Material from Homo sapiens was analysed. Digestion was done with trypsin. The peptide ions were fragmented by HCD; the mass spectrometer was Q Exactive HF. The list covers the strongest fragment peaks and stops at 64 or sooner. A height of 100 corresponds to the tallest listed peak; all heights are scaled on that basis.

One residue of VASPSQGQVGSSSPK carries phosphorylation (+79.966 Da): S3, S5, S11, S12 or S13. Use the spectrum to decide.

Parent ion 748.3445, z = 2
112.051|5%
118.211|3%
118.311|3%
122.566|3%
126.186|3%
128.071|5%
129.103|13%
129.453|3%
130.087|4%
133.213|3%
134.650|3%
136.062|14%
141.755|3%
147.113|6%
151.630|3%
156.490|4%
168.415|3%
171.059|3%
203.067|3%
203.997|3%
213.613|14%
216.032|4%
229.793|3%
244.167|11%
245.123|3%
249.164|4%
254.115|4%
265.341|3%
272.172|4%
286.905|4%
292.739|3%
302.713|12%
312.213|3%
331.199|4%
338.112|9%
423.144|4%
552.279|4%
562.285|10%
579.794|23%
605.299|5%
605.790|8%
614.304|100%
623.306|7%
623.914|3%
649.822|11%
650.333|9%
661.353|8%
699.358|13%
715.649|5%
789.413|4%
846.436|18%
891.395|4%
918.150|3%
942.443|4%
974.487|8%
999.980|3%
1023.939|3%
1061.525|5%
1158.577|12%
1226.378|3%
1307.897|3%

The fragment evidence, b3 at 338.112, y12++ at 579.794 and y12 at 1158.577, agrees with S3 but not with S5. S3, not S11, is consistent with y12++ at 579.794, y9 at 846.436 and y12 at 1158.577. The ions y12++ at 579.794, y9 at 846.436 and y12 at 1158.577 fit S3 and not S12. Modified at S3: VAS[Phospho]PSQGQVGSSSPK.

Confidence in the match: 0.99
Peak labels: 614.30 (y13-H3PO4++), 579.79 (y12++), 846.44 (y9), 699.36 (prec-H3PO4++), 129.10 (y1-H2O), 1158.58 (y12), 649.82 (y14-H3PO4++), 244.17 (y2), 562.29 (y6), 338.11 (b3), 974.49 (y10), 661.35 (y7), 147.11 (y1), 1061.53 (y11), 789.41 (y8), 130.09 (y1-NH3), 552.28 (b6-H3PO4), 331.20 (y3)